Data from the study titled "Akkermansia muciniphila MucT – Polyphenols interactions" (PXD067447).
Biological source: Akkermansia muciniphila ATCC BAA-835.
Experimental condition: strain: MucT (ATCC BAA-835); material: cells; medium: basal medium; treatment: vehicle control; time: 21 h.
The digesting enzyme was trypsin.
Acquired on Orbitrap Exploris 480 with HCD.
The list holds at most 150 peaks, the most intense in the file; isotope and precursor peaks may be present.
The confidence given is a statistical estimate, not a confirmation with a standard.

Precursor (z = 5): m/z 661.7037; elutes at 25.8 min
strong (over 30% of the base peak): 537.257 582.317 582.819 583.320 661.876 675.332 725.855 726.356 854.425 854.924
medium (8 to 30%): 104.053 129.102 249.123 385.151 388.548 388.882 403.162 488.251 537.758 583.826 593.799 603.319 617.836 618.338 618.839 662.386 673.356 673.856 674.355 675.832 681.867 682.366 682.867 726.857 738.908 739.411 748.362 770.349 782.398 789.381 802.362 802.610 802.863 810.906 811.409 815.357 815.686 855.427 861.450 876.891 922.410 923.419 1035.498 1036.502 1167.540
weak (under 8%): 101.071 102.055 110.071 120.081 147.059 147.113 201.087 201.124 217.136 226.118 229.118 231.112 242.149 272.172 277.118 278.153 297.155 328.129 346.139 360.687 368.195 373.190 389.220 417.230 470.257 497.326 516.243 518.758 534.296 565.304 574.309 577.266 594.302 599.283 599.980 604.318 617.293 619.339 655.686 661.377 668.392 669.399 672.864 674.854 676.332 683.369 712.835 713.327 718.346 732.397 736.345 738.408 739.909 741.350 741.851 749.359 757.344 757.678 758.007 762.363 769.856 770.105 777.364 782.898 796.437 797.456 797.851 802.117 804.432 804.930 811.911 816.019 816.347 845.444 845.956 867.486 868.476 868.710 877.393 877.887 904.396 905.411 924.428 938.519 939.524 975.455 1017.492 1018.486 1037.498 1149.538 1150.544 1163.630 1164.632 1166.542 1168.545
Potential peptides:
1. VEDRTFIC[Propionamide]SEKEEDAGPTNHWADPVEMK, probability 40%
Ions assigned:
| m/z | ion |
|---|---|
| 102.06 | E immonium |
| 104.05 | M immonium |
| 110.07 | H immonium |
| 120.08 | F immonium |
| 129.10 | y1-H2O |
| 147.11 | y1 |
| 201.12 | a2 |
| 229.12 | b2 |
| 278.15 | y2 |
| 488.25 | y4-H2O |
| 603.32 | y5 |
| 604.32 | y5 13C |
| 617.29 | b10-H2O^2+ |
| 712.84 | y12^2+ |
| 718.35 | y6 |
| 741.35 | y13^2+ |
| 741.85 | y13^2+ 13C |
| 748.36 | b6 |
| 749.36 | b6 13C |
| 757.34 | y20^3+ |
| 757.68 | y20^3+ 13C |
| 758.01 | y20^3+ 13C2 |
| 777.36 | b20^3+ |
| 789.38 | y7 |
| 815.36 | y21^3+ |
| 815.69 | y21^3+ 13C |
| 816.02 | y21^3+ 13C2 |
| 816.35 | y21^3+ 13C3 |
| 861.45 | b7 |
| 876.89 | b14^2+ |
| 877.39 | b14^2+ 13C |
| 877.89 | b14^2+ 13C2 |
| 975.46 | y8 |
| 1017.49 | b8-H2O |
| 1035.50 | b8 |
| 1036.50 | b8 13C |
| 1037.50 | b8 13C2 |